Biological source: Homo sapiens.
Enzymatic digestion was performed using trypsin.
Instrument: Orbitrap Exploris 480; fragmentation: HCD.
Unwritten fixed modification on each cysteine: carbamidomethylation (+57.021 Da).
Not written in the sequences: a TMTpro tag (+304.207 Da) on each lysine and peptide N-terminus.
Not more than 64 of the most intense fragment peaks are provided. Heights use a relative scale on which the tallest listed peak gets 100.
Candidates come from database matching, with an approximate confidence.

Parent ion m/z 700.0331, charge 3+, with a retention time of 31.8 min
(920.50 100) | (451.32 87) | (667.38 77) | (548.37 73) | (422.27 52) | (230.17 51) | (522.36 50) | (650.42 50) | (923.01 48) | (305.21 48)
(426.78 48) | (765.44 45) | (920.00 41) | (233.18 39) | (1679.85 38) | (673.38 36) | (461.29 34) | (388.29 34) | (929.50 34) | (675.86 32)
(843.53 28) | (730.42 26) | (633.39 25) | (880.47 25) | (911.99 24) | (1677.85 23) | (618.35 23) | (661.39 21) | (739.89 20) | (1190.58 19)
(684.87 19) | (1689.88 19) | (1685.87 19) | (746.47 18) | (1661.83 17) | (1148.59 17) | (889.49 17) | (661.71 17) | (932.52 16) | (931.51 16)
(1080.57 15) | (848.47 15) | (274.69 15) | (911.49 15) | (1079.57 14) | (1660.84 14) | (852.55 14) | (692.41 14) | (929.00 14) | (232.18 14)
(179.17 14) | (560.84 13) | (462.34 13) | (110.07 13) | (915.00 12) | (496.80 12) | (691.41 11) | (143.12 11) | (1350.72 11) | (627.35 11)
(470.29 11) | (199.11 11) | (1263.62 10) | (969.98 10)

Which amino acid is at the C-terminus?
That is lysine (K).

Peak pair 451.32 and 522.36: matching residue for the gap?
The separation is 71.04, consistent with alanine (A) at residue mass 71.04.

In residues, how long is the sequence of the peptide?
10 residues.

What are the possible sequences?
KDS(+79.97)AQDDQAK
Certainty: very likely

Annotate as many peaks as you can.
{"451.32": "y1+", "667.38": "p-H3PO4+++", "522.36": "y2+", "650.42": "y3+", "305.21": "intact tag", "426.78": "b2++", "765.44": "y4+", "461.29": "b3-H3PO4++", "675.86": "b7-H3PO4++", "633.39": "y3-NH3+", "880.47": "y5+", "618.35": "b6-H3PO4++", "739.89": "b8-H3PO4++", "1148.59": "y8-H3PO4+", "1080.57": "y7+ iso1", "1079.57": "y7+", "852.55": "b2+", "560.84": "b5-H3PO4++", "496.80": "b4-H3PO4++", "1350.72": "b7-H3PO4+", "1263.62": "y9-H3PO4+"}

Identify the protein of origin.
Protein flightless-1 homolog (FLII, Q13045), residues 434 to 443.

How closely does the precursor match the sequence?
From the calculated m/z, 700.0381, an error of -7.2 ppm follows.

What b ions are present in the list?
b2.

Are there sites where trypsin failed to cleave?
1 altogether: after K1.